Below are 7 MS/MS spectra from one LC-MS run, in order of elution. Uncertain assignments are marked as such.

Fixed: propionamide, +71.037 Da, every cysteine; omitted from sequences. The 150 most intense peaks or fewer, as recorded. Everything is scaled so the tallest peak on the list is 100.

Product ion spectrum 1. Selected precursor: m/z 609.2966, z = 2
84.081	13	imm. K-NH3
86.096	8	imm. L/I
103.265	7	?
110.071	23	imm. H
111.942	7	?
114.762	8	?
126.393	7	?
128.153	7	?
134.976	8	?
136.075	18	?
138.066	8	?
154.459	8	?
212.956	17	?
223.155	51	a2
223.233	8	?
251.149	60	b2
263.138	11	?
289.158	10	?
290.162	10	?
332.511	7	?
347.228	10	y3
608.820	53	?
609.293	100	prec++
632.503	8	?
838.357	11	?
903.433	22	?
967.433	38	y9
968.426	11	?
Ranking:
1. HLPSSDSM[+15.9949]SLK [0.60]
2. another sequence or form [0.40]

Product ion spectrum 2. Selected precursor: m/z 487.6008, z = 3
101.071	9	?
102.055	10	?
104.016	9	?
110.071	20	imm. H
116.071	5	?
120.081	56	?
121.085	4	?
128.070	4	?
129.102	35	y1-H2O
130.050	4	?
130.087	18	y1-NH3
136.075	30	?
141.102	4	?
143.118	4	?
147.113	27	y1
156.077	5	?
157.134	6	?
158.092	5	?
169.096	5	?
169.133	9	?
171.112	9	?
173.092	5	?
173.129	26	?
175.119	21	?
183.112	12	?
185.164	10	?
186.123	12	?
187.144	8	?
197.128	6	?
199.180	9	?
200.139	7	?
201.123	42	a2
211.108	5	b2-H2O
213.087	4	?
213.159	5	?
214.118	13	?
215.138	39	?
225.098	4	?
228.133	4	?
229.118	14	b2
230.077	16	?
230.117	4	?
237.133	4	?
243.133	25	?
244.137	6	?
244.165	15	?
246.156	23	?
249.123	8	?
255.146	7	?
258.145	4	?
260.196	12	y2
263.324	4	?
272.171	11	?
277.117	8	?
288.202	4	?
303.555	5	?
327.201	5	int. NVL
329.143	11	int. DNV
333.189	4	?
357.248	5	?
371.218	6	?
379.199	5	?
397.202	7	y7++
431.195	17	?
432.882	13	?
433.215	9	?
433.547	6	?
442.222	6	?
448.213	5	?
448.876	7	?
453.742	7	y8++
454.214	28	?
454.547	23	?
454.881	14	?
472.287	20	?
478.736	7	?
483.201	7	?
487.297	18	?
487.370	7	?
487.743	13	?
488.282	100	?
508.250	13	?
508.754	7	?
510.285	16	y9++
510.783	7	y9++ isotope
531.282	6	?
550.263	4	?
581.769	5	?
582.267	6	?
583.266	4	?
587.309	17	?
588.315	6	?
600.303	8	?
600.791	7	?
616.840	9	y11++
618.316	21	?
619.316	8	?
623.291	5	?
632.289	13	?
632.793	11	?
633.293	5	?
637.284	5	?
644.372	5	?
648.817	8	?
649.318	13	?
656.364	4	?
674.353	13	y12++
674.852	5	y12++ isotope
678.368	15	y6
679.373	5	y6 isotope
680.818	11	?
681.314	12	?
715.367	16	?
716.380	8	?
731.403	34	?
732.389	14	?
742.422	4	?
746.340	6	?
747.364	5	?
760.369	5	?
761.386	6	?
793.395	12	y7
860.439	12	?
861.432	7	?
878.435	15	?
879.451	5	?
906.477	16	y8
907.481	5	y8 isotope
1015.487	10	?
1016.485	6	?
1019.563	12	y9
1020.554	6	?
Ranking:
1. LDNVLLDHSGHIK [0.99]
Theoretical neutral mass: 1459.7783 Da | Species: Bos taurus

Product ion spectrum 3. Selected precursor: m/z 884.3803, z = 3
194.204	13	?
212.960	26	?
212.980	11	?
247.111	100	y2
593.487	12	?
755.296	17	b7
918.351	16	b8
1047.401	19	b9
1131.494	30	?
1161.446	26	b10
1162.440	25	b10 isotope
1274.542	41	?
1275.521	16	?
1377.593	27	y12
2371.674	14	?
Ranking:
1. SSEHENAYENIPEEEGKVCSTPM [0.90]
Theoretical neutral mass: 2650.1163 Da | Species: Bos taurus

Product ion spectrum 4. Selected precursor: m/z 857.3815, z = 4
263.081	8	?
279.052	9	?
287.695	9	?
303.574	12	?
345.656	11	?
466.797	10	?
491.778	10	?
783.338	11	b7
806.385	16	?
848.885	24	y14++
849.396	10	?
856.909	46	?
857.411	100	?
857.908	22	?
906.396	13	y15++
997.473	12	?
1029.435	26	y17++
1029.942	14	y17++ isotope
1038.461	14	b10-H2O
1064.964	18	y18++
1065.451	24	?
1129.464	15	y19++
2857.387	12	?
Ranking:
1. IPAEENEVSSLEADMDCQNQRPPENPDAEK [0.60]
2. another sequence or form [0.40]

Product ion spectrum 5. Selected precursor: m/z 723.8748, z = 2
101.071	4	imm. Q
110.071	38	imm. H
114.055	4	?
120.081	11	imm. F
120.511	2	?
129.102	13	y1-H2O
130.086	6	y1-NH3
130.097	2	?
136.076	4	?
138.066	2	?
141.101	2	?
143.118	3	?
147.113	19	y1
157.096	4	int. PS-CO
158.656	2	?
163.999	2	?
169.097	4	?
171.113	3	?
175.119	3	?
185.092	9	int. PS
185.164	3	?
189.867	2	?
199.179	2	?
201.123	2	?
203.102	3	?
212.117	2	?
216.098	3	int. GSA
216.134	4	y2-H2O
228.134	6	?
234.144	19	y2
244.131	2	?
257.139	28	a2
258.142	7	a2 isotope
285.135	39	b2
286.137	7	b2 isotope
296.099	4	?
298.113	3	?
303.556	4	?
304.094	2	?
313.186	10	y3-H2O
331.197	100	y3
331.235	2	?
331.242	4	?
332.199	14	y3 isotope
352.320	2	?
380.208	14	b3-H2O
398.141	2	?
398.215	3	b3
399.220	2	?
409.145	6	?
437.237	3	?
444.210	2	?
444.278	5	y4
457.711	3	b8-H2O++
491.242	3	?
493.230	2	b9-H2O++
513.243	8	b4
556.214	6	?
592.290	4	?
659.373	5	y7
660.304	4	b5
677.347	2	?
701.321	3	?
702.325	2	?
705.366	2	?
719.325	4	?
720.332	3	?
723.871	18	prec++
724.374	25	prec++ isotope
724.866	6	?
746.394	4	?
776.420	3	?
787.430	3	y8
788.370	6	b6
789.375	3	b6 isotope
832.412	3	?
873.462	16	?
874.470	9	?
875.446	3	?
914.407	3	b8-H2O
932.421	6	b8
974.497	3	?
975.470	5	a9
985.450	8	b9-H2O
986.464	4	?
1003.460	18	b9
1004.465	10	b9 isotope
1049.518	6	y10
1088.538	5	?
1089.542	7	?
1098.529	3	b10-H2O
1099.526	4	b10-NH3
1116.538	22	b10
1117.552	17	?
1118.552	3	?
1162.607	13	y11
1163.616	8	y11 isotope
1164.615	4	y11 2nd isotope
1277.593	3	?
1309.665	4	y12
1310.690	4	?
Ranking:
1. HFLDFQGSAIPSK [0.99]
Theoretical neutral mass: 1445.7303 Da | Species: Bos taurus
Likely co-fragmented peptide: VAGMDVELTVEER, charge 2, m/z 724.36; its peaks: b2 171.11, y1 175.12, b3 228.13, y7 875.45, y9 1089.54, y11 1277.59

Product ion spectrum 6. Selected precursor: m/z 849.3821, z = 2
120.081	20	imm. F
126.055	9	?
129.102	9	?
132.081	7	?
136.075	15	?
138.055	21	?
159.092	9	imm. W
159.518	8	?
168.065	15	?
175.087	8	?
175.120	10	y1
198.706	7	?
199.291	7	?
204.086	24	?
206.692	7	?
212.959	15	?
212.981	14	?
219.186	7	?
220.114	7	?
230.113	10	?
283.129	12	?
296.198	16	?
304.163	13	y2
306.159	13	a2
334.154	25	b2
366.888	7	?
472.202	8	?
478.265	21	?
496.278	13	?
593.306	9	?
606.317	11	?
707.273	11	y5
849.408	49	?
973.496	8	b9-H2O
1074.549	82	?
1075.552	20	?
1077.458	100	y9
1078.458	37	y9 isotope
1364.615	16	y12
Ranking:
1. FWSSLPSSVCNDER [0.90]
Theoretical neutral mass: 1696.7515 Da | Species: Bos taurus

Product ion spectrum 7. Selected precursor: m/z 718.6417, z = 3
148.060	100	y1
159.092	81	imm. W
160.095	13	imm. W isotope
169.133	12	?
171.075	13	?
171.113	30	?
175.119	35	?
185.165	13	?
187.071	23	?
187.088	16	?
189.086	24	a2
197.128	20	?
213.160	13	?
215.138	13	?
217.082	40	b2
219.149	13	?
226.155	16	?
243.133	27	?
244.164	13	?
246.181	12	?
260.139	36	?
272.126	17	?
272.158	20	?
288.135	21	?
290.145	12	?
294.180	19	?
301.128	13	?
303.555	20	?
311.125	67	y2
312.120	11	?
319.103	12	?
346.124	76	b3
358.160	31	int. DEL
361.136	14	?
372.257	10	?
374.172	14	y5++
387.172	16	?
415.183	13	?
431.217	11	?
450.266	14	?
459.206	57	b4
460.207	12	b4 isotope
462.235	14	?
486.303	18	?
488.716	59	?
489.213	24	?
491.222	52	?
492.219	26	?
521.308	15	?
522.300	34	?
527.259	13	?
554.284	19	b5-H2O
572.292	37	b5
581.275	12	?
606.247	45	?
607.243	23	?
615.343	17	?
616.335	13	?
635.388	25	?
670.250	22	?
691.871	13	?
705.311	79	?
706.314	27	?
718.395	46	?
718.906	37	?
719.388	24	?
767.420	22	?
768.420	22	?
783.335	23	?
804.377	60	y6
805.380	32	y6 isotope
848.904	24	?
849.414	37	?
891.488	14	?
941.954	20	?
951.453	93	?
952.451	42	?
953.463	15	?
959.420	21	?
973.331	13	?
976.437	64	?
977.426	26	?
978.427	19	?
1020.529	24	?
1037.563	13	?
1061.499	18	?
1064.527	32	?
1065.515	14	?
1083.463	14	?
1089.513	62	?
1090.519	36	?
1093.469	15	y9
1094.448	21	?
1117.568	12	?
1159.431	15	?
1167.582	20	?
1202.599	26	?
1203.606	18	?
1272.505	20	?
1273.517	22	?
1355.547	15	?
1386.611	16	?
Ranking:
1. TDELLCWEDSSGHWLYE [0.99]
Theoretical neutral mass: 2152.9048 Da | Species: Bos taurus

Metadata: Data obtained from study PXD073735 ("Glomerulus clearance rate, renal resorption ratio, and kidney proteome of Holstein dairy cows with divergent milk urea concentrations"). This sample is of Bos taurus origin. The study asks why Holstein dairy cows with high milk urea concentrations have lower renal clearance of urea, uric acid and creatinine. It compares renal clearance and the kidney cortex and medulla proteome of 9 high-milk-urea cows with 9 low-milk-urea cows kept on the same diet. Conditions of this sample: strain: German Holstein; material: kidney cortex and medulla; medium: total mixed ration, 15% crude protein. Enzyme used for proteolysis: trypsin. Instrument used: Q Exactive HF.